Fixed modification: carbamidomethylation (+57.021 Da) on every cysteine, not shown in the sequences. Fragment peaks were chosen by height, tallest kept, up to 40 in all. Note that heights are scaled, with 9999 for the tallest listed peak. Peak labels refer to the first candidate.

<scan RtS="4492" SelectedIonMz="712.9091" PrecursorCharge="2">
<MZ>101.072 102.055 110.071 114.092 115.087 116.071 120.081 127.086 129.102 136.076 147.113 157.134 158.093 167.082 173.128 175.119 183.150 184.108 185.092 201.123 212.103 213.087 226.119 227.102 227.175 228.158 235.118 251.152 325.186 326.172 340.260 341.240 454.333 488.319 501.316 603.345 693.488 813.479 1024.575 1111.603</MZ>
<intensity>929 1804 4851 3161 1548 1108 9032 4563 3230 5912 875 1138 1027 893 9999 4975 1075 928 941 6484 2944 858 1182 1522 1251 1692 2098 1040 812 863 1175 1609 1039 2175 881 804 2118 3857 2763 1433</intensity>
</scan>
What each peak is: a2 173.128; b2 201.123; y1 175.119; y7 813.479; y9 1024.575; y4 488.319; y10 1111.603; y1-NH3 158.093; internal-PLD 326.172; internal-NPL 325.186; y5 603.345
Matches:
#1 SILSPNPLDLISR [firm]
Mods: none | Formula: C63H109N17O20 | Theoretical neutral mass: 1423.8035 Da | Mass error: +0.1 ppm | Matched intensity: 36% | Bonds covered: 7 of 12 | From protein: Biotinidase (BTD, A0A6J0AKU9) | Protein positions: 47-59 | Organism: Vicugna pacos | Measured neutral mass: 1423.804 Da | Residues whose order the peaks leave open: S1-I2, P5-N6, P7-L8, L10-S12

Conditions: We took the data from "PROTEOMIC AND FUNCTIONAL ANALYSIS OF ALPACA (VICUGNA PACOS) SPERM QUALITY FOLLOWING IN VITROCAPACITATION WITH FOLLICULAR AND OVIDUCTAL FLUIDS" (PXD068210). Species sampled: Vicugna pacos. Enzyme used for proteolysis: trypsin. How were the spectra acquired? On Q Exactive, using HCD.